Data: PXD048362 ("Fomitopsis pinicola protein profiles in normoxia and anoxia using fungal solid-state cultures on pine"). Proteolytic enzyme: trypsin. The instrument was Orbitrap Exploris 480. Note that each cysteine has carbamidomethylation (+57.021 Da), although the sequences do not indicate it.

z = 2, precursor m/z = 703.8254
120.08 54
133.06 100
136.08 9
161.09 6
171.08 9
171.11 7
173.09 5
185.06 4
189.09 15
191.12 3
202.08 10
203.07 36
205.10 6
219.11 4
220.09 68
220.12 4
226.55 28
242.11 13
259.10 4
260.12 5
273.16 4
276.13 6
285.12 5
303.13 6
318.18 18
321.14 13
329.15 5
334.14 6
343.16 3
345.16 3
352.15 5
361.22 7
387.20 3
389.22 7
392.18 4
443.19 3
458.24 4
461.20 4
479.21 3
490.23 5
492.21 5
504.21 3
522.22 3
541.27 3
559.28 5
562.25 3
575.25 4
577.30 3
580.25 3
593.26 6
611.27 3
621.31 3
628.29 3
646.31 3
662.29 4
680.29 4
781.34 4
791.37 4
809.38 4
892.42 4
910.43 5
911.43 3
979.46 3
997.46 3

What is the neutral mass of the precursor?
Taking the proton mass 1.00728 off the m/z and then multiplying by 2 gives 1405.636 Da.

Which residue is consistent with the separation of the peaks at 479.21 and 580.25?
A residue mass of 101.05, that of threonine (T), matches the observed gap of 101.04.

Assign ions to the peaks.
133.06: y1 | 220.09: y2 | 321.14: y3 | 392.18: y4 | 479.21: y5 | 580.25: y6 | 171.11: b2 | 318.18: b3 | 389.22: b4 | 577.30: b6 | 202.08: y2-H2O | 203.07: y2-NH3 | 303.13: y3-H2O | 461.20: y5-H2O | 562.25: y6-H2O | 458.24: b5-H2O | 559.28: b6-H2O | 646.31: b7-H2O | 809.38: b8-H2O | 910.43: b9-H2O | 997.46: b10-H2O | 361.22: a4 | 161.09: internal-ST-CO | 171.08: internal-ST-H2O | 173.09: internal-AT | 189.09: internal-ST | 191.12: internal-FA-CO | 205.10: internal-GF | 219.11: internal-FA | 242.11: internal-AST-H2O | 260.12: internal-AST | 276.13: internal-GFA | 334.14: internal-TSY-H2O | 352.15: internal-TSY | 120.08: Imm-F | 136.08: Imm-Y

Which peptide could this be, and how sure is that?
LGFASTSYTSATSN
Confidence: 99%
Other contenders: none found

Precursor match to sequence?
Calculated m/z 703.8253 implies an error of +0.1 ppm.